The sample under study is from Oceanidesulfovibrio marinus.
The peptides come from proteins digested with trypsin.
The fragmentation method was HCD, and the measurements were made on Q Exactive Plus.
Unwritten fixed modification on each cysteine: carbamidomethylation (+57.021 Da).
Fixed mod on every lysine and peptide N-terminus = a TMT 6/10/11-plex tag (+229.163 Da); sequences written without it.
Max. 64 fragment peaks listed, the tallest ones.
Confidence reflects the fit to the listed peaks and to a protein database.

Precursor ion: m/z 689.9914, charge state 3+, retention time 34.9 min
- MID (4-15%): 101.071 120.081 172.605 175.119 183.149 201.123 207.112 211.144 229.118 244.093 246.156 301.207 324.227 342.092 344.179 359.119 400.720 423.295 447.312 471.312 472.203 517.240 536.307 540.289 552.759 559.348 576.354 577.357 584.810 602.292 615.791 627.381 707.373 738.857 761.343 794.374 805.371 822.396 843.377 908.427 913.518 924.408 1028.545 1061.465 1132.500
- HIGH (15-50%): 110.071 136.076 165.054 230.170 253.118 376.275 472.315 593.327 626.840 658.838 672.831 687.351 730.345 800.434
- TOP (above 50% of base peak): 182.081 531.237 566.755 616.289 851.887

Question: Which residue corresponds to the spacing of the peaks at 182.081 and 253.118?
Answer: The gap amounts to 71.037; the matching residue is alanine (A) at residue mass 71.037.

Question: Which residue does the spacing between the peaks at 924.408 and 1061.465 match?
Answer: The gap amounts to 137.057; the matching residue is histidine (H) at residue mass 137.059.

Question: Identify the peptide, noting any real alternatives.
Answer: {"ANCGEYHAVIDQDLAY": 0.99}

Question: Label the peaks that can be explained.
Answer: 101.071: Q immonium; 110.071: H immonium; 136.076: Y immonium; 182.081: y(1); 201.123: int ID-CO; 229.118: int ID; 230.170: tag ion; 244.093: int DQ; 253.118: y(2); 301.207: b(1); 359.119: int DQD; 472.203: int IDQD; 531.237: b(7)++; 566.755: b(8)++; 616.289: b(9)++; 672.831: b(10)++; 730.345: b(11)++; 761.343: b(5); 794.374: b(12)++; 843.377: b(13)-NH3++; 851.887: b(13)++; 908.427: b(14)++; 924.408: b(6); 1061.465: b(7); 1132.500: b(8)

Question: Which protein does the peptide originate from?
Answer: Uncharacterized protein (DQK91_03085, A0A6P1ZJE1), residues 101 to 116.